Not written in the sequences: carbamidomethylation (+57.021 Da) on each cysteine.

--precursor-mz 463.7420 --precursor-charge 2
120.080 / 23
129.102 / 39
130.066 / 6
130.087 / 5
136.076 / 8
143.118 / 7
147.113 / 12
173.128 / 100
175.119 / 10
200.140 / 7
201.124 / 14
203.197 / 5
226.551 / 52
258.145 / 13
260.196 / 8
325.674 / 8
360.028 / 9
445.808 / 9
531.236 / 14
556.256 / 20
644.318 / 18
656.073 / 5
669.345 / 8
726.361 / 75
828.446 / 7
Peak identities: 175.12 = y1; 556.26 = y4; 669.35 = y5; 726.36 = y6; 201.12 = b2; 258.15 = b3; 173.13 = a2; 136.08 = Y immonium
Candidate: SLGLSYMR
Match probability: 98%
Close rivals: nothing close
Mods: none; Calculated mass: 925.4691 Da; Precursor error: +0.3 ppm; Intensity explained: 51%; Backbone bonds with an ion: 4 of 7; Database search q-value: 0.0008; Measured neutral mass: 925.469 Da; Order not fixed by the main ion series: S1-L2, S5-M7

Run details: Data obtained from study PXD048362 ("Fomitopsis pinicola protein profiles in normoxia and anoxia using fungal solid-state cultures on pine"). The biological source of the sample is Fomitopsis pinicola. Proteins run briefly into SDS-PAGE, excised as a single band, trypsin digested; peptides analysed by LC-MS/MS on an Orbitrap (Q-Exactive HF / Exploris 480). Proteins were proteolysed with trypsin. Note that the instrument was Orbitrap Exploris 480.